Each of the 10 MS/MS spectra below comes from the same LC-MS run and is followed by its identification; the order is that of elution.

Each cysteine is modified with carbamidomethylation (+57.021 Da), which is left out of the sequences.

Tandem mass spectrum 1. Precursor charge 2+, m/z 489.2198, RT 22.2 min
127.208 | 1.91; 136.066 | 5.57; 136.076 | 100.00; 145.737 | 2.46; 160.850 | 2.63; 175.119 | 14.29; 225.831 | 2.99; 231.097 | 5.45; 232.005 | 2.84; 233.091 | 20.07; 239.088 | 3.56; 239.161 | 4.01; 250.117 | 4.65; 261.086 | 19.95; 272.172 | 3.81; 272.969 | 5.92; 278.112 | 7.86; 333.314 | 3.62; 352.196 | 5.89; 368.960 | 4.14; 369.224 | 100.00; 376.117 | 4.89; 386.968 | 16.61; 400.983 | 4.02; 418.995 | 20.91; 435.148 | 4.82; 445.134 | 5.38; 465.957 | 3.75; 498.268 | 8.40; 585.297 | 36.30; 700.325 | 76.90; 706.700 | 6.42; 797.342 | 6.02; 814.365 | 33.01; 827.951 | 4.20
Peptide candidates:
1) YNDSEPPR (99%)
Modified residues: none; Cleavages seen: 7 of 7; Protein's organism: Homo sapiens; Measured neutral mass: 976.425 Da
Fragment ions:
m/z 136.076: imm(Y)
m/z 175.119: y1
m/z 250.117: a2
m/z 261.086: b2-NH3
m/z 272.172: y2
m/z 278.112: b2
m/z 352.196: y3-NH3
m/z 369.224: y3
m/z 376.117: b3-NH3
m/z 498.268: y4
m/z 585.297: y5
m/z 700.325: y6
m/z 797.342: y7-NH3
m/z 814.365: y7

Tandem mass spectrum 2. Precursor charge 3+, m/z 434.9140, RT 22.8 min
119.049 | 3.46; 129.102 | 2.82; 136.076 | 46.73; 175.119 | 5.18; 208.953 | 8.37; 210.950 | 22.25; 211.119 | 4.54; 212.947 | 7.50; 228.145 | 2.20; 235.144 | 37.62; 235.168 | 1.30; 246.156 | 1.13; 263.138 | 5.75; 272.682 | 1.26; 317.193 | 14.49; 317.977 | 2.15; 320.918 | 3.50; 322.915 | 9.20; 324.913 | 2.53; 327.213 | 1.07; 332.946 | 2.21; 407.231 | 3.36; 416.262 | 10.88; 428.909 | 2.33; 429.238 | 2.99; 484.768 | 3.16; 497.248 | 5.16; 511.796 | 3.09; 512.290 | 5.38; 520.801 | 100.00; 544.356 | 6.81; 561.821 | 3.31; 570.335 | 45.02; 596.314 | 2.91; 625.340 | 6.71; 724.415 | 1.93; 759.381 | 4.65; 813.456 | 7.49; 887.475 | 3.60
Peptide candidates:
1) YVARPGDKVAAR (99%)
Modified residues: none; Cleavages seen: 8 of 11; Protein's organism: Homo sapiens; Measured neutral mass: 1301.720 Da
Fragment ions:
m/z 136.076: imm(Y)
m/z 175.119: y1
m/z 228.145: y2-H2O
m/z 235.144: a2
m/z 246.156: y2
m/z 263.138: b2
m/z 272.682: y5 2+
m/z 317.193: y3
m/z 327.213: int. VAR
m/z 407.231: y8 2+
m/z 416.262: y4
m/z 428.909: p-H2O 3+
m/z 429.238: p-NH3 3+
m/z 484.768: b9-H2O 2+
m/z 511.796: y10-H2O 2+
m/z 512.290: y10-NH3 2+
m/z 520.801: y10 2+
m/z 544.356: y5
m/z 561.821: y11-NH3 2+
m/z 570.335: y11 2+
m/z 759.381: b7
m/z 813.456: y8
m/z 887.475: b8

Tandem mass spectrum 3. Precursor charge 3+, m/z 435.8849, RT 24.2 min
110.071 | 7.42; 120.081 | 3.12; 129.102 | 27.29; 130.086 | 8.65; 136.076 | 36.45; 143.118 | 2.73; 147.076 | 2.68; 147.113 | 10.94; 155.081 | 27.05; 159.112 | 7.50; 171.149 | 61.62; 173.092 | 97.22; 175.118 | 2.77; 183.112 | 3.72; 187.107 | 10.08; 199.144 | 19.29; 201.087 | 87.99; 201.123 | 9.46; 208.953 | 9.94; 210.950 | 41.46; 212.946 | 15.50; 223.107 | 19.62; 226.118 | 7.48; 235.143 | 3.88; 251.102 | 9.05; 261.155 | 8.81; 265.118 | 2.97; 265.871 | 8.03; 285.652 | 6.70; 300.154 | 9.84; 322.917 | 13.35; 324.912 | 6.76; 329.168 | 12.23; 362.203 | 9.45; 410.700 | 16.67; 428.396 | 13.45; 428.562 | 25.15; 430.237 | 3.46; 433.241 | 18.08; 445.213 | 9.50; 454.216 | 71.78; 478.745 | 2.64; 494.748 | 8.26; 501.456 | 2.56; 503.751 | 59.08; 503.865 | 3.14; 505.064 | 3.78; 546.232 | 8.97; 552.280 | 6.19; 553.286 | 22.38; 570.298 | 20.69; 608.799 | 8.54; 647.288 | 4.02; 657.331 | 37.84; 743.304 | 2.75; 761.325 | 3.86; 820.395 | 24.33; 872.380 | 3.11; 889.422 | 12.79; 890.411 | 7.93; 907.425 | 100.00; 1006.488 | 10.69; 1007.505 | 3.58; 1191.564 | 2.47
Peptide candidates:
1) AEVVSYSHATNK (99%)
Modified residues: none; Cleavages seen: 10 of 11; Protein's organism: Homo sapiens; Measured neutral mass: 1304.633 Da
Fragment ions:
m/z 110.071: imm(H)
m/z 129.102: y1-H2O
m/z 130.086: y1-NH3
m/z 136.076: imm(Y)
m/z 147.113: y1
m/z 159.112: int. VS-CO
m/z 171.149: int. VV-CO
m/z 173.092: a2
m/z 187.107: int. VS
m/z 199.144: int. VV
m/z 201.087: b2
m/z 223.107: int. SY-CO
m/z 251.102: int. SY
m/z 261.155: y2
m/z 285.652: y5 2+
m/z 300.154: b3
m/z 329.168: y6 2+
m/z 362.203: y3
m/z 410.700: y7 2+
m/z 433.241: y4
m/z 445.213: y8-H2O 2+
m/z 454.216: y8 2+
m/z 494.748: y9-H2O 2+
m/z 503.751: y9 2+
m/z 553.286: y10 2+
m/z 570.298: y5
m/z 608.799: y11-H2O 2+
m/z 657.331: y6
m/z 820.395: y7
m/z 889.422: y8-H2O
m/z 907.425: y8
m/z 1006.488: y9

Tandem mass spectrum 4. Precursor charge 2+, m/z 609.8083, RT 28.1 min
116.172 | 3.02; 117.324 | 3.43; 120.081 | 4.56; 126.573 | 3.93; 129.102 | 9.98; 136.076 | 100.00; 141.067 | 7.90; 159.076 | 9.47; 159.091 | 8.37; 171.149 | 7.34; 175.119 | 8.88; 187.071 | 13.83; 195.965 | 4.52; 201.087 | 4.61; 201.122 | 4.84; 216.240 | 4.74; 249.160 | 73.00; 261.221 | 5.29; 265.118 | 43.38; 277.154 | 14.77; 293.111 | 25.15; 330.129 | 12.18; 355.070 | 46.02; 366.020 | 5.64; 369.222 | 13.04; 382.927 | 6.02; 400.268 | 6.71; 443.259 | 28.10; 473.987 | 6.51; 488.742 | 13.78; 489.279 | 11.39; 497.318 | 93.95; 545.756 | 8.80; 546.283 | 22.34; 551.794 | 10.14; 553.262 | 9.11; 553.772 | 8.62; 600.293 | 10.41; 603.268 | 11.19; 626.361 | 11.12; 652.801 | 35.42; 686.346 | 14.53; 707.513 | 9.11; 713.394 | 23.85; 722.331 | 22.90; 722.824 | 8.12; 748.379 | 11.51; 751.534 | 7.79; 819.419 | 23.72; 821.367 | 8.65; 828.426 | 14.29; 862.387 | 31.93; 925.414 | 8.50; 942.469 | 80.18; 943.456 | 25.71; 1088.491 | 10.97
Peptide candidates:
1) LYNDSEPPRK (99%)
Modified residues: none; Cleavages seen: 7 of 9; Protein's organism: Homo sapiens; Measured neutral mass: 1217.602 Da
Fragment ions:
m/z 129.102: y1-H2O
m/z 136.076: imm(Y)
m/z 249.160: a2
m/z 277.154: b2
m/z 400.268: y3
m/z 497.318: y4
m/z 553.262: y9 2+
m/z 626.361: y5
m/z 713.394: y6
m/z 828.426: y7
m/z 942.469: y8
m/z 1088.491: y9-NH3

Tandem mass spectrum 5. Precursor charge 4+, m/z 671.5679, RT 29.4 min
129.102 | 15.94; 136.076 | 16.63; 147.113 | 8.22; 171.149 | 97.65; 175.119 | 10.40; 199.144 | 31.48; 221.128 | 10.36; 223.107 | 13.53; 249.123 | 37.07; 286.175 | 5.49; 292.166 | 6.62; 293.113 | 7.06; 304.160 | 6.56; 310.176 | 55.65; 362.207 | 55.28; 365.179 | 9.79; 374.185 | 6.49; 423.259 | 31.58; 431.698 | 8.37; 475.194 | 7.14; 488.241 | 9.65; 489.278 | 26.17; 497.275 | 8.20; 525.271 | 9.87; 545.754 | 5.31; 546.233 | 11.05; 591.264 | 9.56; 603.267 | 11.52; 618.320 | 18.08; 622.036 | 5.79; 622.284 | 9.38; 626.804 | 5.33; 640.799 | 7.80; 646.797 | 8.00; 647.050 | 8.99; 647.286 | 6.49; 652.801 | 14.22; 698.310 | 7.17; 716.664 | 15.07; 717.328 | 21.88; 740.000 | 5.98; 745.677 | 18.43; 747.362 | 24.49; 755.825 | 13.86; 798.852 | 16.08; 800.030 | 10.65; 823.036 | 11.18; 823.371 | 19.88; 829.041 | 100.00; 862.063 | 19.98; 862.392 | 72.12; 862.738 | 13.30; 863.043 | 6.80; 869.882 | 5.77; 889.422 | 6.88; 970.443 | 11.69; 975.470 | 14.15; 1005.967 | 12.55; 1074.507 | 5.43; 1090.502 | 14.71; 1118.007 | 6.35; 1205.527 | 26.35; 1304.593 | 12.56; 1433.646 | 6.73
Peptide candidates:
1) VVSYSHATNKYEVDDIDEEGKER (99%)
Modified residues: none; Cleavages seen: 19 of 22; Protein's organism: Homo sapiens; Measured neutral mass: 2682.242 Da
Fragment ions:
m/z 136.076: imm(Y)
m/z 171.149: a2
m/z 175.119: y1
m/z 199.144: b2
m/z 286.175: b3
m/z 292.166: int. KY
m/z 293.113: int. YE
m/z 304.160: y2
m/z 365.179: y6-H2O 2+
m/z 374.185: y6 2+
m/z 431.698: y7 2+
m/z 475.194: int. SYSH
m/z 488.241: y8 2+
m/z 489.278: y4
m/z 545.754: y9 2+
m/z 603.267: y10 2+
m/z 618.320: y5
m/z 622.036: y21 4+
m/z 622.284: y21 4+ isotope
m/z 646.797: y22 4+
m/z 647.050: y22 4+ isotope
m/z 652.801: y11 2+
m/z 716.664: y18 3+
m/z 717.328: y12 2+
m/z 745.677: y19 3+
m/z 747.362: y6
m/z 798.852: y13 2+
m/z 800.030: y20 3+
m/z 829.041: y21 3+
m/z 862.063: y22 3+
m/z 862.392: y7
m/z 970.443: y16 2+
m/z 975.470: y8
m/z 1005.967: y17 2+
m/z 1090.502: y9
m/z 1118.007: y19 2+
m/z 1205.527: y10
m/z 1304.593: y11
m/z 1433.646: y12

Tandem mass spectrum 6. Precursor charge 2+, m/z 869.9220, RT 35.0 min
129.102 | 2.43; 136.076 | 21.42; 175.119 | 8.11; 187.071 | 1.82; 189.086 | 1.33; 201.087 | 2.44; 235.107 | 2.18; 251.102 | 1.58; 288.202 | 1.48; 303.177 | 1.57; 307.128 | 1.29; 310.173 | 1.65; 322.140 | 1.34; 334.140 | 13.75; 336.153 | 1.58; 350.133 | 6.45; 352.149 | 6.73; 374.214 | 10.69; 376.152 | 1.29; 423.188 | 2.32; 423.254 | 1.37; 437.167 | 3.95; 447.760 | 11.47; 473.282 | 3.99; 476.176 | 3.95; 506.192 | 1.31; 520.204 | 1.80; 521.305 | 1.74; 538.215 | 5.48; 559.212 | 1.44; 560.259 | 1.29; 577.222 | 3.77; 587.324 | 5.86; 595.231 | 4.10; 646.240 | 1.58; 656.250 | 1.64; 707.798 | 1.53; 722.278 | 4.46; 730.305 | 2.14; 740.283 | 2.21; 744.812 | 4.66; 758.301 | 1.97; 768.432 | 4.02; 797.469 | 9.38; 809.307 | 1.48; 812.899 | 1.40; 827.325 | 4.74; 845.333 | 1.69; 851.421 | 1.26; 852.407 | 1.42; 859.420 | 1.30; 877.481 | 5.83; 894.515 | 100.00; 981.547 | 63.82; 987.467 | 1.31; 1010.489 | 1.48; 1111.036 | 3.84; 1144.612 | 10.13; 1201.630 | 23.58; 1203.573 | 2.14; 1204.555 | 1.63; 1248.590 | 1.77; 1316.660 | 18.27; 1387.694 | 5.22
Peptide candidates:
1) TSYADGYSPPLNVAQR (99%)
Modified residues: none; Cleavages seen: 13 of 15; Protein's organism: Homo sapiens; Measured neutral mass: 1737.829 Da
Fragment ions:
m/z 136.076: imm(Y)
m/z 175.119: y1
m/z 187.071: int. AD
m/z 189.086: b2
m/z 235.107: int. YA
m/z 251.102: int. SY
m/z 303.177: y2
m/z 322.140: int. SYA
m/z 334.140: b3-H2O
m/z 350.133: int. YAD
m/z 352.149: b3
m/z 374.214: y3
m/z 423.188: b4
m/z 437.167: int. SYAD
m/z 447.760: y8 2+
m/z 473.282: y4
m/z 520.204: b5-H2O
m/z 521.305: int. PPLNV
m/z 538.215: b5
m/z 577.222: b6-H2O
m/z 587.324: y5
m/z 595.231: b6
m/z 730.305: a7
m/z 740.283: b7-H2O
m/z 758.301: b7
m/z 797.469: y7
m/z 827.325: b8-H2O
m/z 845.333: b8
m/z 877.481: y8-NH3
m/z 894.515: y8
m/z 981.547: y9
m/z 1144.612: y10
m/z 1201.630: y11
m/z 1316.660: y12
m/z 1387.694: y13

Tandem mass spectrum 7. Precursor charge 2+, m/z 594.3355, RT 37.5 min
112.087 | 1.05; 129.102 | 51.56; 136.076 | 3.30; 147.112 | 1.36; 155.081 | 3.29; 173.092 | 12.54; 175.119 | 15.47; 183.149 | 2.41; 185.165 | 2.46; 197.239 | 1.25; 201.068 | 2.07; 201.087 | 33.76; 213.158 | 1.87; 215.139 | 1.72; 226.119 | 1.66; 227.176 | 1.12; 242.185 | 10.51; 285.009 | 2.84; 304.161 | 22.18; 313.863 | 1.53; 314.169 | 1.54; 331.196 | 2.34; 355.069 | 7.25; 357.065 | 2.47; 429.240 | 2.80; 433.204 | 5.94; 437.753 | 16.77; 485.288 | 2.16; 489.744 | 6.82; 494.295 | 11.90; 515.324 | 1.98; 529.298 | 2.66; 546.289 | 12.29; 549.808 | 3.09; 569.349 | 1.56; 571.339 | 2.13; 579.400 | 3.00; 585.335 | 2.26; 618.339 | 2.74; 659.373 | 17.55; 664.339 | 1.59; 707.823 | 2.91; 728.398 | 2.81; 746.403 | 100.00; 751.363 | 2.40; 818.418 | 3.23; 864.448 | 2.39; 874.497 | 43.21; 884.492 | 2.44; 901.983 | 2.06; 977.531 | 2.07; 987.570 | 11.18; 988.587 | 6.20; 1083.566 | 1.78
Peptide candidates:
1) AEIKSLLEER (99%)
Modified residues: none; Cleavages seen: 8 of 9; Protein's organism: Homo sapiens; Measured neutral mass: 1186.656 Da
Fragment ions:
m/z 112.087: imm(R-NH3)
m/z 173.092: a2
m/z 175.119: y1
m/z 201.087: b2
m/z 227.176: int. LL
m/z 242.185: int. IK
m/z 304.161: y2
m/z 314.169: b3
m/z 429.240: y7-NH3 2+
m/z 433.204: y3
m/z 437.753: y7 2+
m/z 485.288: y8-H2O 2+
m/z 494.295: y8 2+
m/z 529.298: b5
m/z 546.289: y4
m/z 549.808: y9-H2O 2+
m/z 585.335: p-H2O 2+
m/z 659.373: y5
m/z 728.398: y6-H2O
m/z 746.403: y6
m/z 874.497: y7

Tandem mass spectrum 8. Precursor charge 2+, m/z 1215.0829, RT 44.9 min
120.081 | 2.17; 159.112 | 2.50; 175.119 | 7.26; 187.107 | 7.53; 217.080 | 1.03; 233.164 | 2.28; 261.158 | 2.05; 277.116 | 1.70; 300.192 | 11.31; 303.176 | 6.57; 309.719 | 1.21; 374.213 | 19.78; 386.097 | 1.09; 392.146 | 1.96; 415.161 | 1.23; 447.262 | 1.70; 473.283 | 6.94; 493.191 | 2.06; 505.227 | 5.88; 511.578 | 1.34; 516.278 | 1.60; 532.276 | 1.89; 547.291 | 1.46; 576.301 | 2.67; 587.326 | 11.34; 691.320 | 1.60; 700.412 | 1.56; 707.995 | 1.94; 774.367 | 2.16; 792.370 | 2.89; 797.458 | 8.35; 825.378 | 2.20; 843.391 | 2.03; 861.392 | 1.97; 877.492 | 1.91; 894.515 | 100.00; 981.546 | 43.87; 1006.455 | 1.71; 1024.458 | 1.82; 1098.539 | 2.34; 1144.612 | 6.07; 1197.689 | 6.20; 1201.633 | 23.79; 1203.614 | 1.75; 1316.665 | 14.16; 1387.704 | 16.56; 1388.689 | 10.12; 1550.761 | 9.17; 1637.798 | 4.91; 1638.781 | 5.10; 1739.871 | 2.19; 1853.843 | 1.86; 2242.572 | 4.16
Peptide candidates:
1) SVLFEDTSYADGYSPPLNVAQR (99%)
Modified residues: none; Cleavages seen: 20 of 21; Protein's organism: Homo sapiens; Measured neutral mass: 2428.151 Da
Fragment ions:
m/z 120.081: imm(F)
m/z 159.112: a2
m/z 175.119: y1
m/z 187.107: b2
m/z 217.080: int. DT
m/z 233.164: int. LF-CO
m/z 261.158: int. LF
m/z 277.116: int. FE
m/z 300.192: b3
m/z 303.176: y2
m/z 374.213: y3
m/z 392.146: int. FED
m/z 447.262: b4
m/z 473.283: y4
m/z 493.191: int. FEDT
m/z 505.227: int. LFED
m/z 576.301: b5
m/z 587.326: y5
m/z 691.320: b6
m/z 700.412: y6
m/z 774.367: b7-H2O
m/z 792.370: b7
m/z 797.458: y7
m/z 861.392: b8-H2O
m/z 877.492: y8-NH3
m/z 894.515: y8
m/z 981.546: y9
m/z 1024.458: b9-H2O
m/z 1144.612: y10
m/z 1201.633: y11
m/z 1316.665: y12
m/z 1387.704: y13
m/z 1550.761: y14
m/z 1637.798: y15
m/z 1853.843: y17

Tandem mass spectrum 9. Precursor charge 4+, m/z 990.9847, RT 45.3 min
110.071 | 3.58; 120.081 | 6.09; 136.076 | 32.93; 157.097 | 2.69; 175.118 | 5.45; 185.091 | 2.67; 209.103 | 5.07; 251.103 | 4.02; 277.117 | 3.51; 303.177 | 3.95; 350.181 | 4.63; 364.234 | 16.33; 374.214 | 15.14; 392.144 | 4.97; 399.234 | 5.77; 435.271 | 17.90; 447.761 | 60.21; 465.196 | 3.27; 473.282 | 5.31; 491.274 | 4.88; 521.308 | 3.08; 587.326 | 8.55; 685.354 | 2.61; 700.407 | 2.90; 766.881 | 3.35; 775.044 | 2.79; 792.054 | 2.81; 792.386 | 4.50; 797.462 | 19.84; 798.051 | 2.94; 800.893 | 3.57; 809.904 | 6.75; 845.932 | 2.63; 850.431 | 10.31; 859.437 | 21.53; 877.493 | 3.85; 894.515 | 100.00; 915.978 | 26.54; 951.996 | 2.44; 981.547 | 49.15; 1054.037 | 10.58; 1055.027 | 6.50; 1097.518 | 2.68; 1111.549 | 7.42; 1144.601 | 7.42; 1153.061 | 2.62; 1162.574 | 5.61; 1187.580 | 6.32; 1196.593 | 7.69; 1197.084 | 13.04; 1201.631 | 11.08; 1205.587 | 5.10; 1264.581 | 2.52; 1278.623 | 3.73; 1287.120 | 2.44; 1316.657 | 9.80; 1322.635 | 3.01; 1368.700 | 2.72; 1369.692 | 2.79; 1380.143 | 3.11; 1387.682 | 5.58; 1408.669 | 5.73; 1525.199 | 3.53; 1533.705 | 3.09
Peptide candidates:
1) LIHAPPQRPQDDYSVLFEDTSYADGYSPPLNVAQR isolated at M+1 (90%)
Modified residues: none; Cleavages seen: 23 of 34; Protein's organism: Homo sapiens; Measured neutral mass: 3959.910 Da (M+1 peak)
Fragment ions:
m/z 110.071: imm(H)
m/z 120.081: imm(F)
m/z 136.076: imm(Y)
m/z 157.097: int. SP-CO
m/z 175.118: y1
m/z 185.091: int. SP
m/z 209.103: int. HA
m/z 251.103: int. YS
m/z 277.117: int. FE
m/z 303.177: y2
m/z 364.234: b3
m/z 374.214: y3
m/z 392.144: int. FED
m/z 399.234: y7 2+
m/z 435.271: b4
m/z 447.761: y8 2+
m/z 465.196: int. DYSV
m/z 473.282: y4
m/z 491.274: y9 2+
m/z 521.308: int. PPLNV
m/z 587.326: y5
m/z 700.407: y6
m/z 766.881: y14-H2O 2+
m/z 775.044: b20 3+
m/z 797.462: y7
m/z 800.893: b14-H2O 2+
m/z 809.904: b14 2+
m/z 850.431: b15-H2O 2+
m/z 859.437: b15 2+
m/z 877.493: y8-NH3
m/z 894.515: y8
m/z 915.978: b16 2+
m/z 981.547: y9
m/z 1054.037: b18 2+
m/z 1111.549: b19 2+
m/z 1144.601: y10
m/z 1153.061: b20-H2O 2+
m/z 1201.631: y11
m/z 1205.587: b21 2+
m/z 1287.120: b22 2+
m/z 1316.657: y12
m/z 1322.635: b23 2+
m/z 1368.700: b12
m/z 1369.692: y13-H2O
m/z 1380.143: b24 2+
m/z 1387.682: y13
m/z 1408.669: b25 2+
m/z 1525.199: b27-NH3 2+
m/z 1533.705: b27 2+

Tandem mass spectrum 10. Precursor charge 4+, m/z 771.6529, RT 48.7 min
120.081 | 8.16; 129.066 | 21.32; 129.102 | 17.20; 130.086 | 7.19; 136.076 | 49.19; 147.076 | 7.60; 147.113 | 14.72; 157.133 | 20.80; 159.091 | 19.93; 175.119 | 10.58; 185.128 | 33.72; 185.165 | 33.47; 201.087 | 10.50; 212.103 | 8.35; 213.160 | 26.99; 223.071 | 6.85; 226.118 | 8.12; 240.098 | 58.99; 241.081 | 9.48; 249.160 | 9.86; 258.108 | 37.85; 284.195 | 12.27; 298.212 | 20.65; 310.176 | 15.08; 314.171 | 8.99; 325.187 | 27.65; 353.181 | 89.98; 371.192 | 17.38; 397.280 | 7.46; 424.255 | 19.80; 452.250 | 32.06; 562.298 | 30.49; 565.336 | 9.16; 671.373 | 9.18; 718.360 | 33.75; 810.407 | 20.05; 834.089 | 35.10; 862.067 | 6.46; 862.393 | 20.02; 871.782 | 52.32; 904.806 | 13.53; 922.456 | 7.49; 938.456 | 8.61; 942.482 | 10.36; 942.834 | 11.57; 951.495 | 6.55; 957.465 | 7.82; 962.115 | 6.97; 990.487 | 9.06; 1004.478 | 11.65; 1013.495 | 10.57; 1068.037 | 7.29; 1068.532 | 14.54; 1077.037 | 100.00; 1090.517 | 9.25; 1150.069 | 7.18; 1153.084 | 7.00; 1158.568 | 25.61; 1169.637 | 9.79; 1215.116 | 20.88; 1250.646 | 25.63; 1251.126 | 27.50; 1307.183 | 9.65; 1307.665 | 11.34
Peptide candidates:
1) EQLVLALYPQTTCFYRALIHAPPQRP isolated at M+1 (90%)
Modified residues: only the fixed ones; Cleavages seen: 7 of 25; Protein's organism: Homo sapiens; Measured neutral mass: 3082.582 Da (M+1 peak)
Fragment ions:
m/z 120.081: imm(F)
m/z 136.076: imm(Y)
m/z 240.098: b2-H2O
m/z 241.081: b2-NH3
m/z 258.108: b2
m/z 284.195: int. VLA
m/z 353.181: b3-H2O
m/z 371.192: b3
m/z 452.250: b4-H2O
m/z 565.336: b5-H2O
m/z 718.360: y18 3+
m/z 810.407: y20 3+
m/z 834.089: y21 3+
m/z 871.782: y22 3+
m/z 904.806: y23 3+
m/z 942.482: y24 3+
m/z 1068.037: y18-H2O 2+
m/z 1068.532: y18-NH3 2+
m/z 1077.037: y18 2+
m/z 1150.069: y19-NH3 2+
m/z 1158.568: y19 2+
m/z 1215.116: y20 2+
m/z 1250.646: y21 2+
m/z 1307.183: y22 2+

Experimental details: Species sampled: Homo sapiens. The technique used to fragment the peptides was HCD.